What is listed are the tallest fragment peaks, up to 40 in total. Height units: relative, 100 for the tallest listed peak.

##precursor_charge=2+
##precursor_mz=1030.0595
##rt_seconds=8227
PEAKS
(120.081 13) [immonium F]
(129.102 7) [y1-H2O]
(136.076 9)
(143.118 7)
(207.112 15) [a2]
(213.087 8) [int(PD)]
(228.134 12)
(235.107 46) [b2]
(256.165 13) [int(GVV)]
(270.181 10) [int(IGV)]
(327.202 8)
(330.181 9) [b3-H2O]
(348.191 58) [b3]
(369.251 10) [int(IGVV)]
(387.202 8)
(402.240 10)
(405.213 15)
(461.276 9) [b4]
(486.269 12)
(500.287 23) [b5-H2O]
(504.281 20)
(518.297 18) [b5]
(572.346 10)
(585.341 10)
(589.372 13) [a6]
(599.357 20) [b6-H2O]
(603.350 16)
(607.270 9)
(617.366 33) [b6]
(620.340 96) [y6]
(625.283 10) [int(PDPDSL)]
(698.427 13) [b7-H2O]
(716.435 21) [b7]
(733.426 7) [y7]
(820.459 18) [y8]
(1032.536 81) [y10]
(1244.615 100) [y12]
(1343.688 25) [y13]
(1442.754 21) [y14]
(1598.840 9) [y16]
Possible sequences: {"SFLIGVVVPDPDSLPSFAAK": "99%"}
Elemental formula: C97H151N21O28 | Calculated monoisotopic mass: 2058.1037 Da | Mass error: +0.3 ppm | Explained intensity: 83% | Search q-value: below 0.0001 | Protein match: Long-chain-fatty-acid--CoA ligase 5 (Acsl5, Q8JZR0) | Precursor neutral mass: 2058.104 Da

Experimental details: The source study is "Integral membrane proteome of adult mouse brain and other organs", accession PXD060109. In terms of species, the sample is from Mus musculus. Experimental condition: genotype: wild type; material: bladder; extract: integral membrane fraction (carbonate-extracted); time: adult. The proteins had been digested by trypsin.